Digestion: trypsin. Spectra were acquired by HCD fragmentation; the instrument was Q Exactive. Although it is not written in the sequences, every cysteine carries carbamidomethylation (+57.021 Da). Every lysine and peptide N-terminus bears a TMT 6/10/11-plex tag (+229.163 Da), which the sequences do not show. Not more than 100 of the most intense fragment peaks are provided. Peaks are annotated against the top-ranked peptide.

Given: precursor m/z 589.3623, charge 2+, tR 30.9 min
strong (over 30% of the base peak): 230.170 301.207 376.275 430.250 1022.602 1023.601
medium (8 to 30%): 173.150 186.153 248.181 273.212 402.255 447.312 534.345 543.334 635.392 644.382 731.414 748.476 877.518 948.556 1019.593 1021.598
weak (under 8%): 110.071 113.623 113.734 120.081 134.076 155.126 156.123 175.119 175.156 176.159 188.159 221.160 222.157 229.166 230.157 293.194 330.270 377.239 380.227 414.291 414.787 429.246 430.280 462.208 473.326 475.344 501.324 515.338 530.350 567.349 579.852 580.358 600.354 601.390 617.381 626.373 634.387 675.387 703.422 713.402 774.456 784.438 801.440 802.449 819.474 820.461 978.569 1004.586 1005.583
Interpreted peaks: y1 = 376.275; y2 = 447.312; y3 = 534.345; y4 = 635.392; y5 = 748.476; y6 = 877.518; b1 = 301.207; b2 = 430.250; b3 = 543.334; b4 = 644.382; b5 = 731.414; b6 = 802.449; y4-H2O = 617.381; b4-H2O = 626.373; b5-H2O = 713.402; b6-H2O = 784.438; a1 = 273.212; a2 = 402.255; a3 = 515.338; a5 = 703.422; a6 = 774.456; p-H2O^2 = 580.358; whole tag = 230.170
Top hit: AEITSAK
Conf.: 99%
Runners-up: none
Chemical formula: C46[13C]8H94N10[15N]2O16
Theoretical neutral mass: 1176.7120 Da
Mass error: -1.6 ppm
Matched intensity: 59%
Bonds covered: 6 of 6
Order not shown by the fragments: none